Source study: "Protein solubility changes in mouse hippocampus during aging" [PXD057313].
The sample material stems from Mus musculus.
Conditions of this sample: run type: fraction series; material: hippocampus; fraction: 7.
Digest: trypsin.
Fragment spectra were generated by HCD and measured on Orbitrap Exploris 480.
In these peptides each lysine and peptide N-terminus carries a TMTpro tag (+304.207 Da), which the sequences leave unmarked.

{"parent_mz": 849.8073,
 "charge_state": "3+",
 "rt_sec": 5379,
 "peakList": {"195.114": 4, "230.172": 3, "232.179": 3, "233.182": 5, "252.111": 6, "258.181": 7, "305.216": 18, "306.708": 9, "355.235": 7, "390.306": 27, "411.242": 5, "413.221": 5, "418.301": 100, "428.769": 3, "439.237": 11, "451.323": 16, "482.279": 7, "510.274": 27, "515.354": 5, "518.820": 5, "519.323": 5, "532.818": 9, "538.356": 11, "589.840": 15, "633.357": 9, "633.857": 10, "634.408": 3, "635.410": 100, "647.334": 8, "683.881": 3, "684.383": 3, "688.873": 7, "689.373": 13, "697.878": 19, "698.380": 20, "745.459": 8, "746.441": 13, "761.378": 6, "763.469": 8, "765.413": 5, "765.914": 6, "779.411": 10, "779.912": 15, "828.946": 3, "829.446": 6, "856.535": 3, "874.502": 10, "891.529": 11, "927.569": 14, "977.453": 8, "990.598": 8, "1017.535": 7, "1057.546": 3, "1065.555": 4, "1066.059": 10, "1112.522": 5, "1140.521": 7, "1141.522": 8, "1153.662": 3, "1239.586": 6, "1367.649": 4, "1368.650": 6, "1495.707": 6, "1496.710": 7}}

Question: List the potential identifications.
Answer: IPPPFAHNSEYVQQPSK (almost certain)

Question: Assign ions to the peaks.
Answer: int. PP at 195.114, int. HN at 252.111, intact tag at 305.216, a1 at 390.306, int. PPFA at 413.221, b1 at 418.301, int. PPPF at 439.237, y1 at 451.323, int. PPPFA at 510.274, b2 at 515.354, b7^2+ at 532.818, y2 at 538.356, b8^2+ at 589.840, b9^2+ at 633.357, b9^2+ M+1 at 633.857, y3 at 635.410, int. PPPFAH at 647.334, b10-H2O^2+ at 688.873, b10^2+ at 697.878, b10^2+ M+1 at 698.380, y4-H2O at 745.459, y4-NH3 at 746.441, y4 at 763.469, b11^2+ at 779.411, b11^2+ M+1 at 779.912, b12^2+ at 828.946, b12^2+ M+1 at 829.446, b5 at 856.535, y5-NH3 at 874.502, y5 at 891.529, b6 at 927.569, y6 at 990.598, y16^2+ at 1065.555, y7 at 1153.662

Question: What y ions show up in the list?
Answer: y1, y2, y3, y4, y5, y6, y7 and y16.